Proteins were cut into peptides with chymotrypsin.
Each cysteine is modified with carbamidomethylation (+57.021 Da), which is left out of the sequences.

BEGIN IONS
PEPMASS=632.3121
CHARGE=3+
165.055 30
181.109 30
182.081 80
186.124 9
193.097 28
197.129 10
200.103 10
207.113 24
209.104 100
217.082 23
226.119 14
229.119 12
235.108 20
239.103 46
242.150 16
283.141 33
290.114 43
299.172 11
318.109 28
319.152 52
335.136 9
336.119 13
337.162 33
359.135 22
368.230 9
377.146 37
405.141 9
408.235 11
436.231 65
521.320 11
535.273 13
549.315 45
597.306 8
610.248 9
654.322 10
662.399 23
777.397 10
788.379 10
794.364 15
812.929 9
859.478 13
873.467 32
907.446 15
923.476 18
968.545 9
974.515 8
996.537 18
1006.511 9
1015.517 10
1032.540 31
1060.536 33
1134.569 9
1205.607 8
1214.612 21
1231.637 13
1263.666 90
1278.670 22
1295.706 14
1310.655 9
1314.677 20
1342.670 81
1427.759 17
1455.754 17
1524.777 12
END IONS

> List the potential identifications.
HAQVIIM(ox)NHPGQISNGY 99%

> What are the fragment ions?
181.109: a2 | 182.081: y1 | 200.103: internal AQ | 209.104: b2 | 239.103: y2 | 242.150: internal QI | 283.141: internal PGQ | 299.172: internal AQV | 319.152: b3-H2O | 335.136: y3-H2O | 336.119: y3-NH3 | 337.162: b3 | 408.235: a4 | 436.231: b4 | 521.320: a5 | 549.315: b5 | 662.399: b6 | 859.478: b8-CH4SO | 923.476: b8 | 996.537: b9-CH4SO | 1032.540: a9 | 1060.536: b9 | 1214.612: b11 | 1278.670: b12-CH4SO | 1314.677: a12 | 1342.670: b12 | 1427.759: a13 | 1455.754: b13 | 1524.777: b14-H2O

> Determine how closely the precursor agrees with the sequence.
Theoretical m/z = 632.3125, thus error = -0.6 ppm.

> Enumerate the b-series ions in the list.
b2, b3, b4, b5, b6, b8, b9, b11, b12 and b13.